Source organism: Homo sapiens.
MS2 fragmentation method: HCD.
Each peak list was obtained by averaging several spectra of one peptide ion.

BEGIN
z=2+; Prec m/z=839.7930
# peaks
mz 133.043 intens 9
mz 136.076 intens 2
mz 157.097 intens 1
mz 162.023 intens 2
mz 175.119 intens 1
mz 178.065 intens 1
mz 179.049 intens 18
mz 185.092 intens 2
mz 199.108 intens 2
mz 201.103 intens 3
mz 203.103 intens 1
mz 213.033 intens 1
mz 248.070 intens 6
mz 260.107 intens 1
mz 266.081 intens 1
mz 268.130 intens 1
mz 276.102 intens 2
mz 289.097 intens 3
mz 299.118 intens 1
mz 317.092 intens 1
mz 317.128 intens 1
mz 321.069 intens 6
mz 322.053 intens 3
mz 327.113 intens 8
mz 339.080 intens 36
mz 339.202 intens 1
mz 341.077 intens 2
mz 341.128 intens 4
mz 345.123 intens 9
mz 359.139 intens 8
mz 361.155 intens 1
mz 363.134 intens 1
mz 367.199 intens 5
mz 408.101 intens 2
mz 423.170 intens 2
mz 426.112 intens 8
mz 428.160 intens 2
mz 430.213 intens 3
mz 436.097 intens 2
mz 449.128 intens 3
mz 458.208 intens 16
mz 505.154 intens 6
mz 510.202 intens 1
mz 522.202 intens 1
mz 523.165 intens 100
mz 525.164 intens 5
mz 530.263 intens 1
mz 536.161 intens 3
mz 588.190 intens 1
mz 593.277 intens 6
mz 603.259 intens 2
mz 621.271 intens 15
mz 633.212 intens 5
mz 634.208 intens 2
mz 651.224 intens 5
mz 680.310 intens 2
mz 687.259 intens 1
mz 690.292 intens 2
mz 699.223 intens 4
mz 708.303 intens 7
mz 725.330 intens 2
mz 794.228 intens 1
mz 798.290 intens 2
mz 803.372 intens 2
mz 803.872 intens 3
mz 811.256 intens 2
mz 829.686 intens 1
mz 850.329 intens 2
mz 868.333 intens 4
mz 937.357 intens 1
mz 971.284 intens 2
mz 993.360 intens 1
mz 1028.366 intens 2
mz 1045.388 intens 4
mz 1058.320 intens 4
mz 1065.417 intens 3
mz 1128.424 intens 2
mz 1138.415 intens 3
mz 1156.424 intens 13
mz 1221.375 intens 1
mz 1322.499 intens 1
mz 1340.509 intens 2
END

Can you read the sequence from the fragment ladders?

For precursor m/z 839.7930 and charge 2+: neutral mass 1677.571 Da.

y ladder as read from the C-terminus, with water plus a proton (19.018) as the base:
y? 179.049: +160.031 = a gap that may be C + G (this step gives no order)
y? 339.080: +160.031 = a gap that may be C + G (this step gives no order)
y? 426.112: +87.032 = S
y? 523.165: +97.053 = P
y? 651.224: +128.059 = Q
y? 811.256: +160.032 = a gap that may be C + G (this step gives no order)
y? 971.284: +160.028 = a gap that may be C + G (this step gives no order)
y? 1058.320: +87.036 = S
y? 1221.375: +163.055 = Y
Remainder from the last y ion to MH+: 457.20 = a gap, not read here

b series, N-terminal residue first, counted from a proton (1.007):
b2 199.108: +198.101 = a gap that may be P + T (this step gives no order)
b? 359.139: +160.031 = a gap that may be C + G (this step gives no order)
b? 458.208: +99.069 = V
b? 621.271: +163.063 = Y
b? 708.303: +87.032 = S
b? 868.333: +160.030 = a gap that may be C + G (this step gives no order)
b? 1028.366: +160.033 = a gap that may be C + G (this step gives no order)
b? 1156.424: +128.058 = Q
b? 1340.509: +184.085 = a gap that may be P + S (this step gives no order)
Last b ion to MH+ minus water: 320.06 = a gap, not read here

These singly charged ions give only part of the sequence: [198.101 Da][160.031 Da]VYS[160.030 Da][160.033 Da]QPS[160.031 Da][160.031 Da].

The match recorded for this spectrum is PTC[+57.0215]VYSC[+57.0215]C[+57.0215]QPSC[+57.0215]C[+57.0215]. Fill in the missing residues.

The gap of 198.101 is PT, calculated 198.100.
The gap of 160.031 is C[+57.0215], calculated 160.031.
The gap of 160.030 is C[+57.0215], calculated 160.031.
The gap of 160.033 is C[+57.0215], calculated 160.031.
The gap of 160.031 is C[+57.0215], calculated 160.031.
The gap of 160.031 is C[+57.0215], calculated 160.031.
The whole peptide comes to 1677.571 Da, against 1677.571 measured.

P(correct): 99%
Peak identities: 179.049: y1, 339.080: y2, 426.112: y3, 523.165: y4, 651.224: y5, 811.256: y6, 971.284: y7, 1058.320: y8, 1221.375: y9, 199.108: b2, 359.139: b3, 458.208: b4, 621.271: b5, 708.303: b6, 868.333: b7, 1028.366: b8, 1156.424: b9, 1340.509: b11, 321.069: y2-H2O, 408.101: y3-H2O, 505.154: y4-H2O, 633.212: y5-H2O, 794.228: y6-NH3, 341.128: b3-H2O, 603.259: b5-H2O, 690.292: b6-H2O, 850.329: b7-H2O, 1138.415: b9-H2O, 1322.499: b11-H2O, 430.213: a4, 593.277: a5, 680.310: a6, 1128.424: a9, 157.097: int. PS-CO, 185.092: int. PS, 248.070: int. SC[+57.0215], 260.107: int. C[+57.0215]V, 289.097: int. C[+57.0215]Q, 327.113: int. PSC[+57.0215]-H2O, 345.123: int. PSC[+57.0215], 361.155: int. TC[+57.0215]V, 423.170: int. C[+57.0215]VY, 449.128: int. C[+57.0215]C[+57.0215]Q, 510.202: int. C[+57.0215]VYS, 536.161: int. SC[+57.0215]C[+57.0215]Q, 133.043: imm C(cam), 136.076: imm Y, 634.208: y5-H2O isotope